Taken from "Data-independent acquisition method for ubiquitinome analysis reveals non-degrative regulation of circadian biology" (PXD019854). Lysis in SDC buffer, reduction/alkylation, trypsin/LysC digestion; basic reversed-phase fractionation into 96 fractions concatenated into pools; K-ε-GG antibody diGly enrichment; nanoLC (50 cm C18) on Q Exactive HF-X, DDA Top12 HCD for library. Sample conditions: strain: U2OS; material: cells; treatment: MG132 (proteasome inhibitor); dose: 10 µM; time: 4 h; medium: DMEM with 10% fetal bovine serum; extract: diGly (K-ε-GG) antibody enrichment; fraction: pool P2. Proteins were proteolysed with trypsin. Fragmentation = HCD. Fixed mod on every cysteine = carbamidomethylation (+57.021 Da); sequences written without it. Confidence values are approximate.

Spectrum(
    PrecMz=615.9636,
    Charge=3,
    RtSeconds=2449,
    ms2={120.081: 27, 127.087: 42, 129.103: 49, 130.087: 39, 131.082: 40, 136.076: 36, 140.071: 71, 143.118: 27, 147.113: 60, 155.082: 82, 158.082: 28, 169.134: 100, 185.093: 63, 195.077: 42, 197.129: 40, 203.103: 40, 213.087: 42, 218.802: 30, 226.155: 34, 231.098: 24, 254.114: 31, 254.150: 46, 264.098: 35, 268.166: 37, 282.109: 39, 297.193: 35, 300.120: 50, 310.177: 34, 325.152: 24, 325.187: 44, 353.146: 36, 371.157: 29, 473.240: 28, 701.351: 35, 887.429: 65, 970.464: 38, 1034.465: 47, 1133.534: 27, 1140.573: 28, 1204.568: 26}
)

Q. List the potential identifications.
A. ETSAGPVAVM[Oxidation]GK[GG]DYYK
ID confidence: 99%

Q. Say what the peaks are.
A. y6 887.429; y1 147.113; b3-H2O 300.120; y1-H2O 129.103; y7 1034.465; internal GPV 254.150; internal AGPV 325.187; b2-H2O 213.087; a2 203.103; y1-NH3 130.087; y7-CH4SO 970.464; internal PVA 268.166; Imm-Y 136.076; y2 310.177; b4-H2O 371.157; y3 473.240; y9-CH4SO 1140.573; y8 1133.534; y9 1204.568; b2 231.098

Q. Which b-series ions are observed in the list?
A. b2.

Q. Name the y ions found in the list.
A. y1, y2, y3, y6, y7, y8 and y9.

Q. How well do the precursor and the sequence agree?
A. The deviation from the calculated m/z of 615.9611 is +4.1 ppm.

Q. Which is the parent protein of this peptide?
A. Isoform 2 of DnaJ homolog subfamily B member 5 (DNAJB5, O75953-4), residues 64 to 79 (other genes whose proteins hold it: 1).